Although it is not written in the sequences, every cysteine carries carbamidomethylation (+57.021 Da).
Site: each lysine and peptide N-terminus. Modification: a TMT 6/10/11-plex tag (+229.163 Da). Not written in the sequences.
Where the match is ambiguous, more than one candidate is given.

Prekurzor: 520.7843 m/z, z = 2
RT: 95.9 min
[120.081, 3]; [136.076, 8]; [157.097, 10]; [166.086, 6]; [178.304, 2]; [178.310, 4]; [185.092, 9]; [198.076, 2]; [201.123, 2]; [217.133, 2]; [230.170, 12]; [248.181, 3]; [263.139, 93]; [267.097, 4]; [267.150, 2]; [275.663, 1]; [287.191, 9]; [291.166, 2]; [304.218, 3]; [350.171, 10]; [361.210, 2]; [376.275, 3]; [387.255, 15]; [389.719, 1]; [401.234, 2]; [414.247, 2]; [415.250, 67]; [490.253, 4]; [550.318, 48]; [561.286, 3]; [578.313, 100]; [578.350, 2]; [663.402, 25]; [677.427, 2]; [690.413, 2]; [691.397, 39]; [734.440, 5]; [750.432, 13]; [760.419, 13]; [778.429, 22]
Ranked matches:
1. GQYISPF [firm, 99%]
Calculated mass: 1039.5541 Da
Matched intensity: 91%
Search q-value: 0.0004
Protein's organism: Mus musculus
Residues the ladder does not order: none
Fragment assignments: 166.086 (y1), 263.139 (y2), 350.171 (y3), 287.191 (b1), 415.250 (b2), 578.313 (b3), 691.397 (b4), 778.429 (b5), 561.286 (b3-NH3), 760.419 (b5-H2O), 387.255 (a2), 550.318 (a3), 663.402 (a4), 750.432 (a5), 157.097 (internal SP-CO), 185.092 (internal SP), 201.123 (internal IS), 120.081 (F immonium), 136.076 (Y immonium), 230.170 (whole tag)

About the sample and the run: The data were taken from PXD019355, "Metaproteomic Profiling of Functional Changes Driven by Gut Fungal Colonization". The biological material was derived from Mus musculus. Sample conditions: material: jejunal tissue. Digested with trypsin. Peptides were fragmented with HCD and the spectra were recorded on Orbitrap Fusion Lumos.